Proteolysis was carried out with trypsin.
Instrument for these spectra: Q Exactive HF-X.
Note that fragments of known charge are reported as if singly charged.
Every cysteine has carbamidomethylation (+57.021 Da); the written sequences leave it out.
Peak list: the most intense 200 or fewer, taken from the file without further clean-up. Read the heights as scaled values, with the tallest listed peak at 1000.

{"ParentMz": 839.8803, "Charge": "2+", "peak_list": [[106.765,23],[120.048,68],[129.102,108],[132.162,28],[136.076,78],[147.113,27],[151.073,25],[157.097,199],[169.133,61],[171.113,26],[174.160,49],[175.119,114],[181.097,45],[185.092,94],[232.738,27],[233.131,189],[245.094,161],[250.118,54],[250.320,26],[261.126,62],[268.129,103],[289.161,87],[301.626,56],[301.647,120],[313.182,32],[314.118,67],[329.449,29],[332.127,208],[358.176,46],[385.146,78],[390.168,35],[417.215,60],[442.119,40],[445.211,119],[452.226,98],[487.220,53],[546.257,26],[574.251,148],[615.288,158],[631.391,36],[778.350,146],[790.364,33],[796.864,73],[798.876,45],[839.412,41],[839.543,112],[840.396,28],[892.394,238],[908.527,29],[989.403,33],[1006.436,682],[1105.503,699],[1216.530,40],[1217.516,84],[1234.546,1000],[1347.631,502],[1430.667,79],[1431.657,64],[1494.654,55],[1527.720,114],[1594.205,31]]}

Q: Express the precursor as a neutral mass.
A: 1677.746 Da = 2 × (m/z − 1.00728).

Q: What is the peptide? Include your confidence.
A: SPM(+15.99)IEVNNYYYNR
Reliability: 99%

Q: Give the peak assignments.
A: 136.076 = imm Y; 157.097 = a2; 175.119 = y1; 185.092 = b2; 233.131 = internal M(+15.99)I-CO; 245.094 = internal PM(+15.99); 261.126 = internal M(+15.99)I; 268.129 = b3-CH4SO; 289.161 = y2; 314.118 = b3-H2O; 332.127 = b3; 358.176 = internal PM(+15.99)I; 390.168 = internal M(+15.99)IE; 417.215 = a4; 445.211 = b4; 452.226 = y3; 487.220 = internal PM(+15.99)IE; 546.257 = a5; 574.251 = b5; 615.288 = y4; 778.350 = y5; 892.394 = y6; 989.403 = y7-NH3; 1006.436 = y7; 1105.503 = y8; 1216.530 = y9-H2O; 1217.516 = y9-NH3; 1234.546 = y9; 1347.631 = y10; 1430.667 = y11-CH4SO; 1494.654 = y11; 1527.720 = y12-CH4SO

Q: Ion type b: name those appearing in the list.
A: b2, b3, b4 and b5.

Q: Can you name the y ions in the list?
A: y1, y2, y3, y4, y5, y6, y7, y8, y9, y10 and y11.

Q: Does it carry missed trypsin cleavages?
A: No.

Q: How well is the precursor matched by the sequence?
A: The error is +0.2 ppm, given a calculated m/z of 839.8801.